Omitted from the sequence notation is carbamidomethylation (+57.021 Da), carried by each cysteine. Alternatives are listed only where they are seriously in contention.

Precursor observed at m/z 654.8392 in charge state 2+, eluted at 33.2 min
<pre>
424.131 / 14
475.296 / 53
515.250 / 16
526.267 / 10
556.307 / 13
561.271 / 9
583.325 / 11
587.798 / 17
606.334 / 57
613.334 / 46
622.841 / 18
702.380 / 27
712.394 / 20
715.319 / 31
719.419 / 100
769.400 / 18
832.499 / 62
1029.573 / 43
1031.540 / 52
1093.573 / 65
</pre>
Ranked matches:
- SQNM[+15.9949]ILMGGLTK: probable, 90%
Chemical formula: C54H97N15O18S2; Calculated mass: 1307.6577 Da; Error: +4.7 ppm; Matched intensity: 58%; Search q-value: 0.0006; Source protein: NAD(P)H-quinone oxidoreductase subunit 5, chloroplastic (ndhF, P56752); Residues: 378-389; Species: Arabidopsis thaliana; Neutral mass: 1307.664 Da; Order not fixed by the main ion series: S1-Q2, N3-M4, G8-K12
Assignments: y7 = 719.419, y10 = 1093.573, y8 = 832.499, y6 = 606.334, y5 = 475.296, y7-NH3 = 702.380, precursor-CH4SO²⁺ = 622.841, b5-CH4SO = 526.267

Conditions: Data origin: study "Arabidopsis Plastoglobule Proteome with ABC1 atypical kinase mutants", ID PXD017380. Material from Arabidopsis thaliana was analysed. The sample: strain: Col-0; time: 2.5 weeks growth; medium: soil, 16 hour photoperiod. Enzyme used for proteolysis: trypsin. Instrument for these spectra: Q Exactive.